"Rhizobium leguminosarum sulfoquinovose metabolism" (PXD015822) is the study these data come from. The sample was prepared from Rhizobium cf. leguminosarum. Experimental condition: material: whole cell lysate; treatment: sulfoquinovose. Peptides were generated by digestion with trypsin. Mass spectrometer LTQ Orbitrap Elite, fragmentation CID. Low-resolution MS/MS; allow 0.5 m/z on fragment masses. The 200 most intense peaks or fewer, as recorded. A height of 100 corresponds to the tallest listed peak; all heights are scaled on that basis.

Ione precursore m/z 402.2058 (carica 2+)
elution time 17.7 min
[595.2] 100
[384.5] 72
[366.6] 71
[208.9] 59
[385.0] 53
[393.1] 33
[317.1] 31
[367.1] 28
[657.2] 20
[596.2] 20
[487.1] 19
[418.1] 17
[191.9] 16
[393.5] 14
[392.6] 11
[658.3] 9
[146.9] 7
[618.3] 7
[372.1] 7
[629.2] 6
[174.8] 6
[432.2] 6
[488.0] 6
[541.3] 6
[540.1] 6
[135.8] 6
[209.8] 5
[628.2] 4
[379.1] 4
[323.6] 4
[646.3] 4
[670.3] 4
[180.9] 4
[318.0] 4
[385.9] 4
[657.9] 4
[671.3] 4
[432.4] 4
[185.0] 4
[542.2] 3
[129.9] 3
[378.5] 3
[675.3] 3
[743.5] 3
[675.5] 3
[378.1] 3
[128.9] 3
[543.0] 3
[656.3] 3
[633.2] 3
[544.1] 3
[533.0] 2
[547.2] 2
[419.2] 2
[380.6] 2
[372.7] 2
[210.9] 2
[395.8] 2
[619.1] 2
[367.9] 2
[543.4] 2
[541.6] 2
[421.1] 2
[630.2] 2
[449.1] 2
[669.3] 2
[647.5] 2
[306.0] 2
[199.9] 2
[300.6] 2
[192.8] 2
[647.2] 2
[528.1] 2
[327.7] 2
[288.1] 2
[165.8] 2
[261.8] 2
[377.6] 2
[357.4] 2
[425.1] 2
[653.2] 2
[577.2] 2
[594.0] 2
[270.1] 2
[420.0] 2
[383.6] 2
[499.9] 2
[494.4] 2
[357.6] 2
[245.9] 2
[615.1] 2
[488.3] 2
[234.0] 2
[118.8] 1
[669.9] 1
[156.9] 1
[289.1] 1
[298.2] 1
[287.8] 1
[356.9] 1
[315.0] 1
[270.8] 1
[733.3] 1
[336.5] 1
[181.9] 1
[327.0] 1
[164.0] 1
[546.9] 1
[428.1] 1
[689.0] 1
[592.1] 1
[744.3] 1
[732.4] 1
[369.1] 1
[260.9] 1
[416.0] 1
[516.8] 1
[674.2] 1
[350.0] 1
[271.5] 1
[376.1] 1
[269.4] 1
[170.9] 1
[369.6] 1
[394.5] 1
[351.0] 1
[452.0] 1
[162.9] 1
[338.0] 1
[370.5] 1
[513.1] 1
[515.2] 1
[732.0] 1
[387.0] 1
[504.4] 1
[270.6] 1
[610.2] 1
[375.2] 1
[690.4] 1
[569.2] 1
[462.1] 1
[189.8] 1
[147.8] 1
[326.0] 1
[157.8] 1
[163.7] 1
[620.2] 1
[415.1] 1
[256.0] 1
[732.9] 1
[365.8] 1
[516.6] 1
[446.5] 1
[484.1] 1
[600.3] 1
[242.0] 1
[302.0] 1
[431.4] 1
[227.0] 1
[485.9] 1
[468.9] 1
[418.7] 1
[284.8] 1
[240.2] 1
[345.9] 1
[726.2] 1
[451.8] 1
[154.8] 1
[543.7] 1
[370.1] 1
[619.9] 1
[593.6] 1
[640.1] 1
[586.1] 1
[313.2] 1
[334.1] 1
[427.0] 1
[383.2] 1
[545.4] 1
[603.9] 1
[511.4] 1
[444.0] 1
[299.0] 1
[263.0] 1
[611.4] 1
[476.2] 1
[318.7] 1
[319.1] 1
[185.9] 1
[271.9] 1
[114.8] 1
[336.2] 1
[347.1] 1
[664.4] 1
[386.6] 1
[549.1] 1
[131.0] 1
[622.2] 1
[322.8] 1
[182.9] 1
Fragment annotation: 146.9 = y1 | 208.9 = b2 | 317.1 = y3 | 366.6 = y6 2+ | 372.1 = b3 | 393.1 = prec-H2O 2+ | 432.2 = y4 | 487.1 = b4 | 488.0 = b4 iso1 | 595.2 = y5 | 596.2 = y5 iso1 | 657.2 = b6
Peptide matches:
* AHYDGIK [confident]
Formula: C36H54N10O11
Monoisotopic mass: 802.3974 Da
Matched intensity: 42%
Cleavages seen: 5 of 6
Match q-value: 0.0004
Order taken from the database: G5-I6